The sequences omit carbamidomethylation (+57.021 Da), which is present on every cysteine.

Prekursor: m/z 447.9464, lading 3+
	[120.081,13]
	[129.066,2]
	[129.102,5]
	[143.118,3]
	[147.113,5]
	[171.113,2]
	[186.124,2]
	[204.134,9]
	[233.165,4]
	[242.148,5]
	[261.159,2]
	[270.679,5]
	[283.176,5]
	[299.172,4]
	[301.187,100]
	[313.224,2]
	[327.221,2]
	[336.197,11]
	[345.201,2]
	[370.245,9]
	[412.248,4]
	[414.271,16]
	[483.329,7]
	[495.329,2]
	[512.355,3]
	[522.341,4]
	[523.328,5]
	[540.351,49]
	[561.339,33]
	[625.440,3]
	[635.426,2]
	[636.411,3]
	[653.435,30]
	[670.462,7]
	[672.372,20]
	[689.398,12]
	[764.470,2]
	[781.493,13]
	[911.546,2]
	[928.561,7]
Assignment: KLQLGLQFLPGK
Estimated probability: 99%
Mods: none
Elemental formula: C64H108N16O15
Calculated monoisotopic mass: 1340.8180 Da
Explained intensity: 92%
Bonds covered: 9 of 11
Precursor neutral mass: 1340.817 Da
Order not shown by the fragments: K1-Q3
Assignments:
mz,ion
120.081,immonium F
129.102,y1-H2O
143.118,internal LG-CO
147.113,y1
171.113,internal LG
186.124,y2-H2O
204.134,y2
233.165,b4-H2O 2+
242.148,internal LQ
261.159,internal FL
270.679,b5 2+
283.176,y3-H2O
299.172,internal QLG
301.187,y3
327.221,b6 2+
345.201,y6 2+
370.245,b3
414.271,y4
483.329,b4
512.355,a5
522.341,b5-H2O
523.328,b5-NH3
540.351,b5
561.339,y5
625.440,a6
635.426,b6-H2O
636.411,b6-NH3
653.435,b6
672.372,y6-NH3
689.398,y6
764.470,b7-NH3
781.493,b7
928.561,b8

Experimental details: Sample conditions: run type: standard. Fragmentation: HCD. Sample: chemically synthesised peptides.